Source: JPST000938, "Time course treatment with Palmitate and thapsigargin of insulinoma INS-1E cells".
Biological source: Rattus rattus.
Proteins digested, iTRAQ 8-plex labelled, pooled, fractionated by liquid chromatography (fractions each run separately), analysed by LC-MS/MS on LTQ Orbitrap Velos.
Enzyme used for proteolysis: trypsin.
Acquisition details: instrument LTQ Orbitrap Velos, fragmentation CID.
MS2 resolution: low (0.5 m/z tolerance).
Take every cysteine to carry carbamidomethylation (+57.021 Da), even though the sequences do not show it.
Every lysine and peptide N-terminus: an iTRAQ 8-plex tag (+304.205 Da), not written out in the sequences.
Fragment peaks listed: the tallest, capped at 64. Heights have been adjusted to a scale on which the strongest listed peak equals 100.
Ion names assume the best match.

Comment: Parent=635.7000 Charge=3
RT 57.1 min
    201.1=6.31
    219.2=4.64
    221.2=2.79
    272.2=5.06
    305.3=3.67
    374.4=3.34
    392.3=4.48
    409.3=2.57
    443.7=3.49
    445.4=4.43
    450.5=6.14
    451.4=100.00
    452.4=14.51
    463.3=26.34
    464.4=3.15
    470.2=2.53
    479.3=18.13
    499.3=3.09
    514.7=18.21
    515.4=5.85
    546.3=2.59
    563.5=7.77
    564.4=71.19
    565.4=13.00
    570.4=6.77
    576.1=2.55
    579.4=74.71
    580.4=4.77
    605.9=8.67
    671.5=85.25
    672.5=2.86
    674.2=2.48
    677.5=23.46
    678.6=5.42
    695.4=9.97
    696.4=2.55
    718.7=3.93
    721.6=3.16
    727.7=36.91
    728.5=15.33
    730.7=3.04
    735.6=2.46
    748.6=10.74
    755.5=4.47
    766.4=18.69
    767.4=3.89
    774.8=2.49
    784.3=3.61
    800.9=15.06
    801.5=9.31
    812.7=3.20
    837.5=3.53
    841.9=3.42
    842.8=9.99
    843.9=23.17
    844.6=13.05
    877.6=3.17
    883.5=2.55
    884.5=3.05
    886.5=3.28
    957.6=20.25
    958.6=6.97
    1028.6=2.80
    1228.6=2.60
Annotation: y1 = 451.4 | y2 = 564.4 | y3 = 677.5 | y4 = 748.6 | y5 = 877.6 | b1 = 392.3 | b2 = 463.3 | b7 = 886.5 | b8 = 957.6 | b8^2 = 479.3 | b9 = 1028.6 | b9^2 = 514.7 | b10^2 = 579.4 | b11 = 1228.6 | b12^2 = 671.5 | b13^2 = 727.7 | y4-H2O = 730.7 | b2-H2O = 445.4 | b10-H2O^2 = 570.4 | b11-H2O^2 = 605.9 | a6 = 801.5 | y1 13C = 452.4 | b2 13C = 464.4 | y2 13C = 565.4 | y3 13C = 678.6 | b8 13C = 958.6
Hits:
#1 SAPPGDGAAEALLK (99%)
Modifications: only the fixed ones
Formula: C70[13C]14H141N21[15N]2O26
Calculated mass: 1904.0829 Da
Error: -2.5 ppm
Explained intensity: 72%
Bond coverage: 9 of 13
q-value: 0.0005
Protein match: Fatty acid desaturase 6 (Fads6, D3ZEE9)
Position in protein: 6-19
Precursor neutral mass: 1904.078 Da